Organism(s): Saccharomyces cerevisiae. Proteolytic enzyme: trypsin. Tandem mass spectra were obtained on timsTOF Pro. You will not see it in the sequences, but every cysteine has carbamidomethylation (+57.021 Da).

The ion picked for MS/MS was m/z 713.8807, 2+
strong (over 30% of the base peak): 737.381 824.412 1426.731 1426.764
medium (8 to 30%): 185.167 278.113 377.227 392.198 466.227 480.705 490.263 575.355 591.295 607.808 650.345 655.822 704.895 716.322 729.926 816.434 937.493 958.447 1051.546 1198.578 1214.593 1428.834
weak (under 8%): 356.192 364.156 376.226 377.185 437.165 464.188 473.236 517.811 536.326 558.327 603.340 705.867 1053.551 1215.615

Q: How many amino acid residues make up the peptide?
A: Its length is 12 residues.

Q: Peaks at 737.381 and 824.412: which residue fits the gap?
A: Subtraction gives 87.031, which matches the residue mass of serine (S) (87.032).

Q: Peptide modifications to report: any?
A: The answer is no.

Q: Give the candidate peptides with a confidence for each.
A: IVYNISSDFQLK
Estimated probability: 0.99

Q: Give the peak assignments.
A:
| m/z | ion |
|---|---|
| 185.167 | a(2) |
| 278.113 | int. YN |
| 376.226 | b(3) |
| 437.165 | int. SSDF |
| 473.236 | b(4)-NH3 |
| 490.263 | b(4) |
| 575.355 | a(5) |
| 603.340 | b(5) |
| 607.808 | y(10)^2+ |
| 650.345 | y(5) |
| 737.381 | y(6) |
| 824.412 | y(7) |
| 937.493 | y(8) |
| 1051.546 | y(9) |
| 1214.593 | y(10) |